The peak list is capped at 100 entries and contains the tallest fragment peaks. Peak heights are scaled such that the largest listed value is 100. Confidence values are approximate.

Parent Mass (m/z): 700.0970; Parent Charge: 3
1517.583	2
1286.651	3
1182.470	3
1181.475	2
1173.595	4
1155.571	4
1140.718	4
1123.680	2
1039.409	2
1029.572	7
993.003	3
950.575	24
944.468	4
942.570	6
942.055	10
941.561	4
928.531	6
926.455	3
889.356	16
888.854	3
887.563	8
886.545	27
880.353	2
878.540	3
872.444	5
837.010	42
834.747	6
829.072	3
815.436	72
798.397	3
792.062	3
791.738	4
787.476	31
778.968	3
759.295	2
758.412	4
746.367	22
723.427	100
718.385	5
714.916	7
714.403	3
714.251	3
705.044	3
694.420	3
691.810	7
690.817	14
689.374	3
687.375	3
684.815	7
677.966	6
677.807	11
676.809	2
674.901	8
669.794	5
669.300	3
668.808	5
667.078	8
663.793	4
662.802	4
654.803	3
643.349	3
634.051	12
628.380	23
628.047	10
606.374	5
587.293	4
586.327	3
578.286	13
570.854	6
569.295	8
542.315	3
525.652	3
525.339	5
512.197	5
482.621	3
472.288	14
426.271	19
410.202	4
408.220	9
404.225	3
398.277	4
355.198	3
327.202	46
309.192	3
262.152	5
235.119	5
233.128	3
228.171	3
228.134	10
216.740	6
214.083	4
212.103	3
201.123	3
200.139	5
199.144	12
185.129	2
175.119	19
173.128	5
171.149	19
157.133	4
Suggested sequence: VVQVVKPHAPLIKFPNRR
Confidence: 0.99
Modified residues: none | Formula: C98H164N30O21 | Calculated mass: 2097.2687 Da | Precursor error: +0.2 ppm | Share of listed intensity explained: 50% | Cleavages seen: 11 of 17 | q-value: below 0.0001 | Observed mass: 2097.269 Da | Residues whose order the peaks leave open: P10-F14, P15-R17
Peak assignments: y1 at 175.119, y4 at 542.315, y9++ at 570.854, y10++ at 606.374, y11++ at 674.901, y12++ at 723.427, y13++ at 787.476, y14++ at 837.010, y15++ at 886.545, y16++ at 950.575, y16+++ at 634.051, y17+++ at 667.078, b2 at 199.144, b3 at 327.202, b4 at 426.271, b5 at 525.339, y9-NH3 at 1123.680, y12-NH3++ at 714.916, y13-NH3++ at 778.968, y16-NH3++ at 942.055, b3-H2O at 309.192, b9-NH3 at 941.561, a2 at 171.149, a4 at 398.277, precursor-NH3+++ at 694.420, VQ-CO internal at 200.139, PN internal at 212.103, VQ internal at 228.134, VK internal at 228.171, PH internal at 235.119

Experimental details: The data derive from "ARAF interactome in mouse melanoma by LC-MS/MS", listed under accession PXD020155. Organism(s): Mus musculus. Recorded for this sample: strain: NRAS-mutated mouse melanoma cells; material: cultured melanoma cells; medium: HAM F-12 with 10% fetal bovine serum; extract: anti-ARAF immunoprecipitation, on-bead tryptic digest. Digestion: trypsin. Acquisition: HCD on Q Exactive HF-X.